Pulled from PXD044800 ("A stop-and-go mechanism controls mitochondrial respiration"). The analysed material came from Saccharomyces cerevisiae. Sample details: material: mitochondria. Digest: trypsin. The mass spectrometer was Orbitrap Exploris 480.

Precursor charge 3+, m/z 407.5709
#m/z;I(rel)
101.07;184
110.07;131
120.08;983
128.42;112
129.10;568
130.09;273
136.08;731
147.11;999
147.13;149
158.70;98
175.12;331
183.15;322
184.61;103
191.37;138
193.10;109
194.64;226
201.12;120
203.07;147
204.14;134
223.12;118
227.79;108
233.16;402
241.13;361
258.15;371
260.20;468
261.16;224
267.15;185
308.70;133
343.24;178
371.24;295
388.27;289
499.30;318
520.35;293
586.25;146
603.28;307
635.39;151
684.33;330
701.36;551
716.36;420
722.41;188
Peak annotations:
| m/z | ion |
|---|---|
| 147.11 | y1 +K |
| 260.20 | y2 +L |
| 204.14 | y3^2 +F |
| 520.35 | y4 +I |
| 722.41 | y6 +SD |
| 258.15 | b2 +TR |
| 371.24 | b3 +L |
| 499.30 | b4 +Q |
| 701.36 | b6 +SD |
| 129.10 | y1-H2O |
| 130.09 | y1-NH3 |
| 241.13 | b2-NH3 |
| 684.33 | b6-NH3 |
| 343.24 | a3 |
| 203.07 | internal SD |
| 233.16 | internal IF-CO |
| 261.16 | internal IF |
| 101.07 | imm(Q) |
| 120.08 | imm(F) |
Interpretation: TRLQSDIFLK - near certain
Elemental formula: C55H93N15O16 | Theoretical neutral mass: 1219.6925 Da | Bonds covered: 7 of 9 | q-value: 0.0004 | Taxon: Saccharomyces cerevisiae | Observed mass: 1219.691 Da | Order taken from the database: T1-R2, S5-D6